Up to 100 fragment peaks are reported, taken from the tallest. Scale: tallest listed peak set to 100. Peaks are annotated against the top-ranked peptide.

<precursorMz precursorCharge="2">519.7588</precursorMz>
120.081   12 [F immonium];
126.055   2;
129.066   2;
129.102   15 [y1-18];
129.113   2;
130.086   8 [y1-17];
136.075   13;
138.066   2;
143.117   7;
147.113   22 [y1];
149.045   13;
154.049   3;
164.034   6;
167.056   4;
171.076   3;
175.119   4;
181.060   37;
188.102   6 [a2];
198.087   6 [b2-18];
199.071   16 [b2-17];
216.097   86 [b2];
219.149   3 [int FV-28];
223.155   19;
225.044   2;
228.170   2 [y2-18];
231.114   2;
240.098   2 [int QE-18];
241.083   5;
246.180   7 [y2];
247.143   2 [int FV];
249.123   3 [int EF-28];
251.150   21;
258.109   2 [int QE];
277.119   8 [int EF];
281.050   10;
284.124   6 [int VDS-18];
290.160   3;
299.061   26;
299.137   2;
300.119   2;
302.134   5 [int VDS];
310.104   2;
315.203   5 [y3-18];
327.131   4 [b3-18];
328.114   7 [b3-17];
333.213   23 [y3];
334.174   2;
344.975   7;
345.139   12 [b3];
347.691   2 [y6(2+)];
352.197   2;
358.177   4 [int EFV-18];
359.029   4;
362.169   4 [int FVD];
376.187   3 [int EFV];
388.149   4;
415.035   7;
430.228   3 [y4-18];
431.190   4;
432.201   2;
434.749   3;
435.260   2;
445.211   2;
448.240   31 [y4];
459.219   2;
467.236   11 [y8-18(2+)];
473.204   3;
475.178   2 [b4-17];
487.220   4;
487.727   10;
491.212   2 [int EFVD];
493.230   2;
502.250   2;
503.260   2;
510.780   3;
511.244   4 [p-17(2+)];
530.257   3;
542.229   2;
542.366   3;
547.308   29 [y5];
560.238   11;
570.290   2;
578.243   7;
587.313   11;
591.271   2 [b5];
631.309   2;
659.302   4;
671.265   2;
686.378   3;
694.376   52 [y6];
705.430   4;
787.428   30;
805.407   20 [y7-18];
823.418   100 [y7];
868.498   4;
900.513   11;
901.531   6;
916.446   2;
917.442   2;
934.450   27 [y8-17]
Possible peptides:
#1 SQEFVDSVK: 99%
Precursor mass error: +0.1 ppm
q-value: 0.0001
Precursor neutral mass: 1037.503 Da
Probably mixed in: HLTVPVSER (2+, m/z 519.29): y1 175.119, b2 251.150, b3 352.197, y5 587.313, y6 686.378, y7 787.428, y8 900.513

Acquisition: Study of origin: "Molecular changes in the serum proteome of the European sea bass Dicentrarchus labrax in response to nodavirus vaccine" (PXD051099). Taxonomy: Dicentrarchus labrax. Sample conditions: material: blood serum. The proteins underwent trypsin digestion. The spectra were recorded on Orbitrap Exploris 480.